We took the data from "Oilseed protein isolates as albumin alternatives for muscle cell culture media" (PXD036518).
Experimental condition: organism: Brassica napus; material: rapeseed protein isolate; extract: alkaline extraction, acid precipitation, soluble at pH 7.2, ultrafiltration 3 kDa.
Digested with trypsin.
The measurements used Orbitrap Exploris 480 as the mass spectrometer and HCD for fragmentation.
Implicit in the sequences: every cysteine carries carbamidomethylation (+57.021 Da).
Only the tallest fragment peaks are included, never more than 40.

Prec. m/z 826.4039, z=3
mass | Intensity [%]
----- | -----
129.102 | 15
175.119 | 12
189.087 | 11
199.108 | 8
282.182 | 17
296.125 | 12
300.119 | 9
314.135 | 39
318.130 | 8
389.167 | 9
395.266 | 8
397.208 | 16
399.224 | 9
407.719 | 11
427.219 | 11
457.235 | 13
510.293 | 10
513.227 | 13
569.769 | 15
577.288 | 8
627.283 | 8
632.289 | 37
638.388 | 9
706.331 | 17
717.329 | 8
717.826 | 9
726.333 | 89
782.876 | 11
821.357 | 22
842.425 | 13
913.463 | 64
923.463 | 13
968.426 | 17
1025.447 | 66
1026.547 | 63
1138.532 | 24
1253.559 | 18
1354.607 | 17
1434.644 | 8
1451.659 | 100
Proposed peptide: TSEAKDPIAIPTDLGFDENCKR
Posterior probability: 99%
Formula: C105H169N29O38S
Mass error: -0.2 ppm
Backbone bonds with an ion: 16 of 21
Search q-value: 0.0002
Fragment assignments: y1 (175.119) | y4 (577.288) | y5 (706.331) | y6 (821.357) | y7 (968.426) | y8 (1025.447) | y8²⁺ (513.227) | y9 (1138.532) | y9²⁺ (569.769) | y10 (1253.559) | y10²⁺ (627.283) | y11 (1354.607) | y12 (1451.659) | y12²⁺ (726.333) | y13²⁺ (782.876) | y16²⁺ (923.463) | b2 (189.087) | b3 (318.130) | b4 (389.167) | b6 (632.289) | b8 (842.425) | b9 (913.463) | b9²⁺ (457.235) | b10 (1026.547) | y12-NH3 (1434.644) | y12-H2O²⁺ (717.329) | y12-NH3²⁺ (717.826) | b3-H2O (300.119) | internal-PT (199.108) | internal-PIA (282.182) | internal-PTD-H2O (296.125) | internal-PTD (314.135) | internal-PIAI (395.266) | internal-DPIA (397.208) | internal-IPTD (427.219)